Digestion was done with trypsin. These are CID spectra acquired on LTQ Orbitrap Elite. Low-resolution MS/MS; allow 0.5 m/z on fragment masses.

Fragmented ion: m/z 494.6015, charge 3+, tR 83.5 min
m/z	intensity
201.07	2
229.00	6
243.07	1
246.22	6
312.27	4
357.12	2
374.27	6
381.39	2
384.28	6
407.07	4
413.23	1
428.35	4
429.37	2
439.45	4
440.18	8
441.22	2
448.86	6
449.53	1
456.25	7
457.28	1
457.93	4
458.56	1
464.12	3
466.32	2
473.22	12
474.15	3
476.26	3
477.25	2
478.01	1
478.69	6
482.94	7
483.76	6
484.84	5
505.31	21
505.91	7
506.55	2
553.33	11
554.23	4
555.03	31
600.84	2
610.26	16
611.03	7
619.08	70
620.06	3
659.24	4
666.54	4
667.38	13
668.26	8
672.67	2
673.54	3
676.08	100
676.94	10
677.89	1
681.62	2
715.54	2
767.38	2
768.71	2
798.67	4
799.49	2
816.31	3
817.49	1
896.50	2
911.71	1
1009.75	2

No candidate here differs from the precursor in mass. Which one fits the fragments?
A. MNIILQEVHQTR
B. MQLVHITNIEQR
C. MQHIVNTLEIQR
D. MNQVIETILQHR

D, namely MNQVIETILQHR.

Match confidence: confident
Identified fragments: y2+ 312.27; y3+ 440.18; y4+ 553.33; y5+ 666.54; y6++ 384.28; y7+ 896.50; y7++ 448.86; y8++ 505.31; y9++ 555.03; y10++ 619.08; y11++ 676.08; b2+ 246.22; b3+ 374.27; b4+ 473.22; b6+ 715.54; b7+ 816.31; b3-NH3+ 357.12; y10-H2O++ or y10-NH3++ 610.26; y3+ isotope 441.22; b4+ isotope 474.15; y4+ isotope 554.23; b7+ isotope 817.49